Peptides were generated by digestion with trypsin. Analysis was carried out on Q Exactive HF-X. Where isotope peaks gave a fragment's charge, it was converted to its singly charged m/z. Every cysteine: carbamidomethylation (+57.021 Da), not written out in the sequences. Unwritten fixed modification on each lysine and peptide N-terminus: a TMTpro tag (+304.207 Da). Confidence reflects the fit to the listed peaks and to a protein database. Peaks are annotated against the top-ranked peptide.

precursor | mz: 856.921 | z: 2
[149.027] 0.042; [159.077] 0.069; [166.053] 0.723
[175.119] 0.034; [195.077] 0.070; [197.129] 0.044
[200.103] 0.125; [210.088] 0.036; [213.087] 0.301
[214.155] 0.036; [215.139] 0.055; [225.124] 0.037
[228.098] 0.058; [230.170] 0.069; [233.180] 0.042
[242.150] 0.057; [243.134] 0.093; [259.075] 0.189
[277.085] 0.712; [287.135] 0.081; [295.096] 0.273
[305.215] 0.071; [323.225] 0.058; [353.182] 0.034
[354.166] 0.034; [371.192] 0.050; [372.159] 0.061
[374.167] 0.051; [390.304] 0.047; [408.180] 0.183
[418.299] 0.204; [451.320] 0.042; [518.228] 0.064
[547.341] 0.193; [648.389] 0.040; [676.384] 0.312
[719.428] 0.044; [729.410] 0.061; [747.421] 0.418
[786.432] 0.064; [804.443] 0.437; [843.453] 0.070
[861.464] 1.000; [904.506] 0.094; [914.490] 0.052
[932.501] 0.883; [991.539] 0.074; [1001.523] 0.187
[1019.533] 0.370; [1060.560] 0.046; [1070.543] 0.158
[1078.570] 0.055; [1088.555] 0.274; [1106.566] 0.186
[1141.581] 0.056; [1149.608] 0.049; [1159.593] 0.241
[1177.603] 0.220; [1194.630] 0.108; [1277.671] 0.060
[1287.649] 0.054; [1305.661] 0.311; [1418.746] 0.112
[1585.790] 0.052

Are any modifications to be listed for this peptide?
Yes, the peptide is modified: oxidation on M14.

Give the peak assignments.
y1 +M[+15.9949] 166.053
y2 +E 295.096
y3 +L 408.180
b1 +L 418.299
b2 +E 547.341
b3 +E 676.384
b4 +A 747.421
b5 +G 804.443
b6 +G 861.464
b7 +A 932.501
b8 +S 1019.533
b9 +S 1106.566
b10 +A 1177.603
b11 +Q 1305.661
b12 +L 1418.746
y2-H2O 277.085
y4-H2O 518.228
b4-H2O 729.410
b5-H2O 786.432
b6-H2O 843.453
b7-H2O 914.490
b8-H2O 1001.523
b9-H2O 1088.555
b10-H2O 1159.593
b11-H2O 1287.649
a1 390.304
a3 648.389
a4 719.428
a7 904.506
a8 991.539
a9 1078.570
a10 1149.608
a11 1277.671
internal AS 159.077
internal AQ 200.103
internal QL-CO 214.155
internal LE-CO 215.139
internal LE-H2O 225.124
internal QL 242.150
internal LE 243.134
internal SAQ 287.135
internal QLE-H2O 353.182
internal QLE 371.192
internal SSAQ 374.167
tag ion 305.215

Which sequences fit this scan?
LEEAGGASSAQLEM[+15.9949]
Reliability: almost certain